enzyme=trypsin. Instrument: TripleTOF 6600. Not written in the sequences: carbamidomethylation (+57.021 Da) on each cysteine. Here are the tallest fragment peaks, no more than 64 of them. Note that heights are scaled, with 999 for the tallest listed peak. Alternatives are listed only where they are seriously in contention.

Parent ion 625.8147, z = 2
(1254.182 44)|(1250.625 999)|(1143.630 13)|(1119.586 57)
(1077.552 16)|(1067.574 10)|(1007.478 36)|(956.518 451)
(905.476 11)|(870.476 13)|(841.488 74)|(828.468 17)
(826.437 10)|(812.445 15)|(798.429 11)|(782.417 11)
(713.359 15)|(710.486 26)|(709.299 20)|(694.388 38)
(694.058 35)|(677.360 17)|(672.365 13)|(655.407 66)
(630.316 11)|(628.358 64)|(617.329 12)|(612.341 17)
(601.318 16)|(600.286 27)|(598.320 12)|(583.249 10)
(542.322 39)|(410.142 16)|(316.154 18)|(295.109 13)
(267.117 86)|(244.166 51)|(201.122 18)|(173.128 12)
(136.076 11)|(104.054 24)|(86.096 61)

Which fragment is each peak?
y2 +PK = 244.166, y5 +NAL = 542.322, y6 +L = 655.407, y7 +W = 841.488, y8 +D = 956.518, y9 +Y = 1119.586, b2 +MY = 295.109, b3 +D = 410.142, b5 +WL = 709.299, b8 +NAL = 1007.478, a2 = 267.117, prec = 1250.625, immonium L/I = 86.096, immonium M = 104.054, immonium Y = 136.076

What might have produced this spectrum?
MYDWLNALPK [99%]

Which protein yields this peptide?
Adenine deaminase (Pfl01_0671, Q3KIJ1), residues 1 to 10.

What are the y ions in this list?
y2, y5, y6, y7, y8 and y9.